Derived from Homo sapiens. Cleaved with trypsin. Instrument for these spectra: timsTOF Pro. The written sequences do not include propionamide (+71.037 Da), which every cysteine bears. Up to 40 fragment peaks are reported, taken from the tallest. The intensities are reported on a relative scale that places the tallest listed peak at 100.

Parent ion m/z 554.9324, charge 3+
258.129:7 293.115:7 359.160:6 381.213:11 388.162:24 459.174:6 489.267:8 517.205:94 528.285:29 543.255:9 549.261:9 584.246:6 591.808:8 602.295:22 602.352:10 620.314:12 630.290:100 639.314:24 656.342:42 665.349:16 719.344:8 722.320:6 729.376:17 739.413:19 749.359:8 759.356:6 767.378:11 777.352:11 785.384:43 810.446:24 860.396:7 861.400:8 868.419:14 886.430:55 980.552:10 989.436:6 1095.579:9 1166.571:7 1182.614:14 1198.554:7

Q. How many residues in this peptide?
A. Number of residues: 13.

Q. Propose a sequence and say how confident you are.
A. SHYEIFTEQFSFK (confidence 99%)

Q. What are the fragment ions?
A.
- 630.290: b5
- 517.205: b4
- 886.430: y7
- 785.384: y6
- 656.342: y5
- 528.285: y4
- 639.314: y5-NH3
- 388.162: b3
- 602.295: a5
- 868.419: y7-H2O
- 381.213: y3
- 777.352: b6
- 767.378: y6-H2O
- 549.261: precursor-NH3 3+
- 543.255: HYEI internal
- 749.359: a6
- 293.115: YE internal
- 860.396: b7-H2O
- 989.436: b8-H2O
- 359.160: TEQ internal

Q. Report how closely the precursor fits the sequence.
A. Calculated m/z 554.9315 implies an error of +1.7 ppm.

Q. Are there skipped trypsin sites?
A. None were missed.

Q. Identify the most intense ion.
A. m/z 630.290 represents b5, namely the first 5 residues (SHYEI), charge 1+.

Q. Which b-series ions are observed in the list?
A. b3, b4, b5 and b6.